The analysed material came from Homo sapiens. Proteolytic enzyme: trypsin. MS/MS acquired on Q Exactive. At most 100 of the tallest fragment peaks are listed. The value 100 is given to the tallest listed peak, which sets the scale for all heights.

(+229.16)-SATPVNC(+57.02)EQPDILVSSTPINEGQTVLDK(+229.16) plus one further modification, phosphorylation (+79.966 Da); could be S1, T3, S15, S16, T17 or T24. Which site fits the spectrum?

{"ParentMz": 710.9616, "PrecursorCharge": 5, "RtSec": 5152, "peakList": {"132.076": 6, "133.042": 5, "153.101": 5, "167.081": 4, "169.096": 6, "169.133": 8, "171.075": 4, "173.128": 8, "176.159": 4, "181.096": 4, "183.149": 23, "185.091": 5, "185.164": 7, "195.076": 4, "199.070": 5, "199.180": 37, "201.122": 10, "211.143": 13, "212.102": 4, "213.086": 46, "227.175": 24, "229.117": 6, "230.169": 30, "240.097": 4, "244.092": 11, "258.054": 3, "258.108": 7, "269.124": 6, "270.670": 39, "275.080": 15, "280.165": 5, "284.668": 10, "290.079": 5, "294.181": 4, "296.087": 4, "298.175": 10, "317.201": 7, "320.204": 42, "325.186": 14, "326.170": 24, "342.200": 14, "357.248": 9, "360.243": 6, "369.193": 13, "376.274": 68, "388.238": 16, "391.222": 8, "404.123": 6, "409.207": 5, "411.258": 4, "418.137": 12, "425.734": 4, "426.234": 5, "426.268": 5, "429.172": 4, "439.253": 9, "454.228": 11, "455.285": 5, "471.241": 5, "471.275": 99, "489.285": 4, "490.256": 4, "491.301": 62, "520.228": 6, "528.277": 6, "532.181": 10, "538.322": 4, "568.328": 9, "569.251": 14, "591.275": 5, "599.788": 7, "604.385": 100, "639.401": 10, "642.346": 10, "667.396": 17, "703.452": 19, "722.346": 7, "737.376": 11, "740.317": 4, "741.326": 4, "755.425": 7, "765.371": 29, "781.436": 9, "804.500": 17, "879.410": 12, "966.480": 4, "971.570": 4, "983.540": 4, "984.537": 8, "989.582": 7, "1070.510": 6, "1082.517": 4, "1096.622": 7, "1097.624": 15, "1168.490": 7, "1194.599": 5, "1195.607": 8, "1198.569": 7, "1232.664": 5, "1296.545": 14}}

The modification must be on T3, not on S1, to fit b1 at 317.201 and b2 at 388.238. Compatible with b3 at 569.251, b5 at 765.371 and b9 at 1296.545: T3. Not compatible: S15. Modification at T3 explains b3 at 569.251, b5 at 765.371 and b9 at 1296.545; modification at S16 does not. (+229.16)-SAT(+79.97)PVNC(+57.02)EQPDILVSSTPINEGQTVLDK(+229.16), modified at T3.

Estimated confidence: 0.99
Assigned peaks:
| m/z | ion |
|---|---|
| 376.27 | y1 |
| 491.30 | y2 |
| 604.39 | y3 |
| 703.45 | y4 |
| 804.50 | y5 |
| 989.58 | y7 |
| 1232.66 | y9 |
| 317.20 | b1 |
| 388.24 | b2 |
| 569.25 | b3 |
| 765.37 | b5 |
| 879.41 | b6 |
| 1168.49 | b8 |
| 1296.55 | b9 |
| 294.18 | y3-17^2+ |
| 971.57 | y7-18 |
| 471.28 | b3-98 |
| 568.33 | b4-98 |
| 667.40 | b5-98 |
| 781.44 | b6-98 |
| 1070.51 | b8-98 |
| 1198.57 | b9-98 |
| 360.24 | a2 |
| 737.38 | a5 |
| 173.13 | internal-TV-28 |
| 183.15 | internal-PI-28 |
| 185.09 | internal-PD-28 |
| 199.18 | internal-IL-28 |
| 201.12 | internal-TV |
| 211.14 | internal-PI |
| 213.09 | internal-PD |
| 227.18 | internal-IL |
| 229.12 | internal-DI |
| 240.10 | internal-EQ-18 |
| 244.09 | internal-NE |
| 258.11 | internal-EQ |
| 275.08 | internal-NC(+57.02) |
| 290.08 | internal-C(+57.02)E |
| 325.19 | internal-PIN |
| 326.17 | internal-PDI |
| 342.20 | internal-DIL |
| 404.12 | internal-NC(+57.02)E |
| 418.14 | internal-C(+57.02)EQ |
| 426.23 | internal-TPIN |
| 429.17 | internal-NEGQ |
| 439.25 | internal-PDIL |
| 454.23 | internal-QPDI |
| 532.18 | internal-NC(+57.02)EQ |
| 538.32 | internal-PDILV |
| 133.04 | C(cam) immonium |
| 230.17 | whole tag |